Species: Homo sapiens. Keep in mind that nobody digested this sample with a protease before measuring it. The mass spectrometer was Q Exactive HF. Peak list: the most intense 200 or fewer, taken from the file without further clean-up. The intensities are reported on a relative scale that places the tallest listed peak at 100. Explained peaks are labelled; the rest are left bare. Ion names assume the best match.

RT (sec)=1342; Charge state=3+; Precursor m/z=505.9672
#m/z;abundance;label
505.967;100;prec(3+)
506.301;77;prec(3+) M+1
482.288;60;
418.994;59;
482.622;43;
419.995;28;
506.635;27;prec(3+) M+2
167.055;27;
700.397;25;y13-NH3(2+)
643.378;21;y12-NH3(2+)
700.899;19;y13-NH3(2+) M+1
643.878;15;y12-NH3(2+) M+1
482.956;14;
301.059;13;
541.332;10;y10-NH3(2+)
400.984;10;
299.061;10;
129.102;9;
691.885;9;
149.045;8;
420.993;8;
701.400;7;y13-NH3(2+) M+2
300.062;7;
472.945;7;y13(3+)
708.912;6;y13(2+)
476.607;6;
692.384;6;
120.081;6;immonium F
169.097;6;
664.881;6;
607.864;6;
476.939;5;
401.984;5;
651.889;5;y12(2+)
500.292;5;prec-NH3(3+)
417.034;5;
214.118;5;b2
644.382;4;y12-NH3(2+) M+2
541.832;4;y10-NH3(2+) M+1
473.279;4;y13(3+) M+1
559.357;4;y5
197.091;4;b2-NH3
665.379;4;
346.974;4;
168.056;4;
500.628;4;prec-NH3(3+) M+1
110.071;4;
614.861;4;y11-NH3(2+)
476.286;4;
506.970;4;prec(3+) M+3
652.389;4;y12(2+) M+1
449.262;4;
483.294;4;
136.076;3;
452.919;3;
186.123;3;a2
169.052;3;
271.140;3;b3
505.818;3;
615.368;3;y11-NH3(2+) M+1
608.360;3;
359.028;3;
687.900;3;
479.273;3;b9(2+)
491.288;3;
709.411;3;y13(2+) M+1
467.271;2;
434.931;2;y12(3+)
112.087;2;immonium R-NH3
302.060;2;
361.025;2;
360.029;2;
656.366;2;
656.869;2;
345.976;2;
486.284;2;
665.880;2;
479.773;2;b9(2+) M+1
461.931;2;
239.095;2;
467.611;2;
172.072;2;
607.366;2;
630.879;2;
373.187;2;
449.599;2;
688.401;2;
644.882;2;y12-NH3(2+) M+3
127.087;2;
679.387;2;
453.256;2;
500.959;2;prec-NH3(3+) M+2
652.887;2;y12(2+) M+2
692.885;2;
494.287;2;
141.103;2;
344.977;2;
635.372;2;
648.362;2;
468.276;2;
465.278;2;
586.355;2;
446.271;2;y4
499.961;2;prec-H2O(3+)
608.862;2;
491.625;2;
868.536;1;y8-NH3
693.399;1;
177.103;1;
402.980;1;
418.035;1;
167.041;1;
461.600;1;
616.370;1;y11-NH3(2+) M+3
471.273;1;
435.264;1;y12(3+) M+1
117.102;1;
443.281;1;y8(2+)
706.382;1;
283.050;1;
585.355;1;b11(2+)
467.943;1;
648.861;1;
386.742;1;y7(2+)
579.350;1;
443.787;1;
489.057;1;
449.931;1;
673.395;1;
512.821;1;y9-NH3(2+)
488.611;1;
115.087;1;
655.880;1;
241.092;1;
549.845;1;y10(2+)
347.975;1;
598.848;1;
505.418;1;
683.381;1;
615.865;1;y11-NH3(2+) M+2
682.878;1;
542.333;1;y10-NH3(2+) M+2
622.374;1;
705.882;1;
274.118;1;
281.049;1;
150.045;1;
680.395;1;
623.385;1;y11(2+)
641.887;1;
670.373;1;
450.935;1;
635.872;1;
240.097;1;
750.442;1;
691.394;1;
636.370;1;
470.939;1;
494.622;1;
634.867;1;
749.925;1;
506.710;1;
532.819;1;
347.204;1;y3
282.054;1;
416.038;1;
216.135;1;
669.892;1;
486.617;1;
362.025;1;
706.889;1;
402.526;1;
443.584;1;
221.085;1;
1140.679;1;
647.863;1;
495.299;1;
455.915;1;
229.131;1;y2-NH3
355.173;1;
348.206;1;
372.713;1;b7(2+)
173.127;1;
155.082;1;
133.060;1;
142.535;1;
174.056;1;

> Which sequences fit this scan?
VNGFGRIGRLVTRA (confidence 99%)